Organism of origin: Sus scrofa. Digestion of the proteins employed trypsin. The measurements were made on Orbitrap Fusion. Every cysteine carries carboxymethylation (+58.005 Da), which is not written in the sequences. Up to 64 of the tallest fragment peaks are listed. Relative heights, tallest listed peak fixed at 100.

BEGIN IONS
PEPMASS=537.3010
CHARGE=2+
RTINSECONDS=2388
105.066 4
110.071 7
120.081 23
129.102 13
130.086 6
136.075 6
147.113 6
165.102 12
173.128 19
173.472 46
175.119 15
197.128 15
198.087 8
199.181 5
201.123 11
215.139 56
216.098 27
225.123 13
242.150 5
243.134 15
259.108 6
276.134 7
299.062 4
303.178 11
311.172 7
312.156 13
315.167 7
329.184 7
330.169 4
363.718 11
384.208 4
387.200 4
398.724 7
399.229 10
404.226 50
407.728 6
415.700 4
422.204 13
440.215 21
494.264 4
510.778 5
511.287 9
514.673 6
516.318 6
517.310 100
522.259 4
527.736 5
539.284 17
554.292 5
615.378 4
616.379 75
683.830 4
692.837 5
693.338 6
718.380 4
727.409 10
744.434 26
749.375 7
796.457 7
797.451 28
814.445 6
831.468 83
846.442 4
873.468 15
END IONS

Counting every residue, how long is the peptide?
9 residues in total.

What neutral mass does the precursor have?
That works out to 1072.587 Da: (m/z − 1.00728) × 2.

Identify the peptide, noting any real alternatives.
- ELSQVLTQR: high

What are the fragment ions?
- internal-LS-CO, 173.128
- y(1), 175.119
- internal-SQ-H2O, 198.087
- internal-LS, 201.123
- a(2), 215.139
- internal-SQ, 216.098
- b(2)-H2O, 225.123
- b(2), 243.134
- y(2), 303.178
- internal-LSQ-H2O, 311.172
- b(3)-H2O, 312.156
- internal-SQV, 315.167
- internal-LSQ, 329.184
- b(3), 330.169
- y(6)-H2O++, 363.718
- y(3)-NH3, 387.200
- y(3), 404.226
- y(7)-NH3++, 407.728
- b(4)-H2O, 440.215
- y(4), 517.310
- b(5)-H2O, 539.284
- y(5), 616.379
- y(6)-NH3, 727.409
- y(6), 744.434
- y(7)-NH3, 814.445
- y(7), 831.468

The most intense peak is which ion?
The annotation at m/z 517.310 is y(4), which stands for the last 4 residues (LTQR), charge 1+.

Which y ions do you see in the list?
y1, y2, y3, y4, y5, y6 and y7.